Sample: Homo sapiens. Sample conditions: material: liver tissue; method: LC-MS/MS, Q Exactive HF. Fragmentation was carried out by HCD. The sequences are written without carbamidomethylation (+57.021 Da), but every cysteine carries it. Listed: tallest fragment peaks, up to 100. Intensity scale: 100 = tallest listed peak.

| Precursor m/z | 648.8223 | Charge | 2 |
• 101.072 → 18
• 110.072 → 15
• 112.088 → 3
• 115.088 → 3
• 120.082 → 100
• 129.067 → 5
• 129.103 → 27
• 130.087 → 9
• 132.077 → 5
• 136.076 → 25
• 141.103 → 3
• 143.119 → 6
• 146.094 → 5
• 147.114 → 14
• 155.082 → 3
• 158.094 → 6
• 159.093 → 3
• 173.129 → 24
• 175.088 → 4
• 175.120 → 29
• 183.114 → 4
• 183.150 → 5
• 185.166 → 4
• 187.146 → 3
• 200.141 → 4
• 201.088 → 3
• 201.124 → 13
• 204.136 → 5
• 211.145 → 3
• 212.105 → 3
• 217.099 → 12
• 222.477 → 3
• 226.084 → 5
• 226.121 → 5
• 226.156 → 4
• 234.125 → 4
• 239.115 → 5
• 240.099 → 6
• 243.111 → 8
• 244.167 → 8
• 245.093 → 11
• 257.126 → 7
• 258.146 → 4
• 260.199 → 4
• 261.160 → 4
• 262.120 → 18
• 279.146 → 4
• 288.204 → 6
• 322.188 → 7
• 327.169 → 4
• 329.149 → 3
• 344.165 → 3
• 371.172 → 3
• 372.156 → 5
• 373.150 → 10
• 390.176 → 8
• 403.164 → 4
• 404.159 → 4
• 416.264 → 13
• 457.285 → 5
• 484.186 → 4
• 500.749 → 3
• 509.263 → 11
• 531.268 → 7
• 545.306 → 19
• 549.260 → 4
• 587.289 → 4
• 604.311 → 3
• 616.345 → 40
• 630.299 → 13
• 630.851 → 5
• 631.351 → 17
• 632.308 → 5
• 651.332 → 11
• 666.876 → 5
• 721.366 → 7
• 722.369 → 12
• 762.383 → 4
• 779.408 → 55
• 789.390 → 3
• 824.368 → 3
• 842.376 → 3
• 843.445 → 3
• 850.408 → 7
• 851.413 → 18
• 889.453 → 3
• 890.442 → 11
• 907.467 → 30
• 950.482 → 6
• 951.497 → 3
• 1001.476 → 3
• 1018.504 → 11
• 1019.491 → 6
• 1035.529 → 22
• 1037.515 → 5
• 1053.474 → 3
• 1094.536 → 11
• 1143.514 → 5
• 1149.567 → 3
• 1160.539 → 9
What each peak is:
mz,ion
175.120,y1 +R
288.204,y2 +L
416.264,y3 +Q
545.306,y4 +E
616.345,y5 +A
779.408,y6 +Y
907.467,y7 +Q
1035.529,y8 +Q
1149.567,y9 +N
262.120,b2 +FN
390.176,b3 +Q
158.094,y1-NH3
762.383,y6-NH3
889.453,y7-H2O
890.442,y7-NH3
1018.504,y8-NH3
509.263,y8-H2O++
245.093,b2-NH3
373.150,b3-NH3
234.125,a2
201.088,int(AE)
243.111,int(NQ)
257.126,int(QQ)
329.149,int(AEQ)
371.172,int(NQQ)
101.072,Imm-Q
112.088,Imm-R-NH3
120.082,Imm-F
136.076,Imm-Y
Proposed sequence: FNQQYAEQLR
Match probability: 99%
Competing matches: n/a
PTMs: none | Chemical formula: C57H85N17O18 | Calculated mass: 1295.6258 Da | Order not shown by the fragments: none